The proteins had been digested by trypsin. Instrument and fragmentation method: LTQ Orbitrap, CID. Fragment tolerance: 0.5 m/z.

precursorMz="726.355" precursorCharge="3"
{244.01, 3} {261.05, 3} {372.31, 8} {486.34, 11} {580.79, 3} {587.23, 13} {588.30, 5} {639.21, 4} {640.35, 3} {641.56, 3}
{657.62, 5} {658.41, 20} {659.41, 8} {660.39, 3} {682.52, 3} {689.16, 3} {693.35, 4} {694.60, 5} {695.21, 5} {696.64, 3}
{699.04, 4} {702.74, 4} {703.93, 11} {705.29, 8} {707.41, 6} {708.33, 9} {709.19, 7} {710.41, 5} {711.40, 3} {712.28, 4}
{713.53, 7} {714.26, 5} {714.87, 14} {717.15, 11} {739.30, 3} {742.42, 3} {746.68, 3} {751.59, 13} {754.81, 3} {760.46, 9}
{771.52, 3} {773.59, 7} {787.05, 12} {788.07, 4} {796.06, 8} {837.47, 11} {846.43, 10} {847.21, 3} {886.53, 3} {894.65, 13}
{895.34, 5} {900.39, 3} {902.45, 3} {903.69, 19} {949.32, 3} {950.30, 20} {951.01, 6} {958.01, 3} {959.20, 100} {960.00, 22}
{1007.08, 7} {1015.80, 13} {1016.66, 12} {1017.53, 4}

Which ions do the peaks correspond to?
372.31 y3+
486.34 y4+
587.23 y5+
588.30 y5+ 13C
658.41 y6+
659.41 y6+ 13C
703.93 b12++
751.59 b13-H2O++
760.46 b13++
771.52 y7+
787.05 b14-H2O++
796.06 b14++
894.65 b16-H2O++
903.69 b16++
959.20 y17++

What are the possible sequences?
1) LM(ox)PEKGTPEYDELATNPQK - 0.99

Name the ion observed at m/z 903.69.
m/z 903.69 is b16++: the first 16 residues (LMPEKGTPEYDELATN), charge 2+.

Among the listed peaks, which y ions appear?
y3, y4, y5, y6, y7 and y17.

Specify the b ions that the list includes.
b12, b13, b14 and b16.